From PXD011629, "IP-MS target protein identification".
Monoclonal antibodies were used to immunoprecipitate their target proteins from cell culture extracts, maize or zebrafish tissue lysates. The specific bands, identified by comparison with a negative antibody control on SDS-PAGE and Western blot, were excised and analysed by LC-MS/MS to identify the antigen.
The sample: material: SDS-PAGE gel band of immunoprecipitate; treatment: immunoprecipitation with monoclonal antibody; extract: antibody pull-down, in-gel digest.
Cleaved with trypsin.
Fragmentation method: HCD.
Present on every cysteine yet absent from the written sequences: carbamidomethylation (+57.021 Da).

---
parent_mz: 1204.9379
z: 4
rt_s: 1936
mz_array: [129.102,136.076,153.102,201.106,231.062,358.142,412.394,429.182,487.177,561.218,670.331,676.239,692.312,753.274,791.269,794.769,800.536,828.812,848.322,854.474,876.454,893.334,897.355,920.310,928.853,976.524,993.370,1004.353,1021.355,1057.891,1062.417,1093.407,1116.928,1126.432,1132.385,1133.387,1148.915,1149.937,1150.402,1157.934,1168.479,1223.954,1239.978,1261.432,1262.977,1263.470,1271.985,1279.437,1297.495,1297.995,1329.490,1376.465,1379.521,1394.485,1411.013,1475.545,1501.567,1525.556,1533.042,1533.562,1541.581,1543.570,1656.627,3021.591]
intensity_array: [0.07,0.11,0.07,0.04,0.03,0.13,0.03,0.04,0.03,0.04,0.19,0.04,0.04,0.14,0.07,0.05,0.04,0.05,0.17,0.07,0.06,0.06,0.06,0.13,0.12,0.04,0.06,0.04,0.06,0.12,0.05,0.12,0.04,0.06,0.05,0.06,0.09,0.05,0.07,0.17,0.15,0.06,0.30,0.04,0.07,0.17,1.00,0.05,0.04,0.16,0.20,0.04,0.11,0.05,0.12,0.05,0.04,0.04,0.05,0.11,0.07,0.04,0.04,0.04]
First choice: DDSKDDDETEEDNNQDEYDPMEAEEAEDEEDDRDEEEM[+15.9949]TK via the M+2 peak (confidence 0.90)
Mods: oxidation on M38
Elemental formula: C185H272N48O99S2
Explained intensity: 76%
Backbone bonds with an ion: 24 of 39
Precursor neutral mass: 4815.722 Da (M+2 peak)
Order taken from the database: S3-D5, N13-Q15, P20-M21, E29-D31, D32-R33, D34-K40
Fragment annotation: 129.102 [y1-H2O], 136.076 [imm. Y], 231.062 [b2], 358.142 [PME internal], 429.182 [PMEA internal], 487.177 [NQDE internal], 561.218 [b5], 676.239 [b6], 791.269 [b7], 828.812 [y13(2+)], 848.322 [y21(3+)], 893.334 [y14(2+)], 897.355 [y7], 920.310 [b8], 928.853 [y15(2+)], 993.370 [y16(2+)], 1021.355 [b9], 1057.891 [y17(2+)], 1093.407 [y18(2+)], 1132.385 [b10-H2O], 1133.387 [b10-NH3], 1148.915 [y19-H2O(2+)], 1150.402 [b10], 1157.934 [y19(2+)], 1168.479 [y9], 1239.978 [y21-CH4SO(2+)], 1261.432 [b11-H2O], 1262.977 [y21-H2O(2+)], 1263.470 [y21-NH3(2+)], 1271.985 [y21(2+)], 1279.437 [b11], 1297.495 [y22-CH4SO(2+)], 1297.995 [y22-CH4SO(2+) M+1], 1329.490 [y22(2+)], 1376.465 [b12-H2O], 1394.485 [b12], 1411.013 [y23(2+)], 1475.545 [y24(2+)], 1533.042 [y25(2+)], 1541.581 [y12], 1656.627 [y13]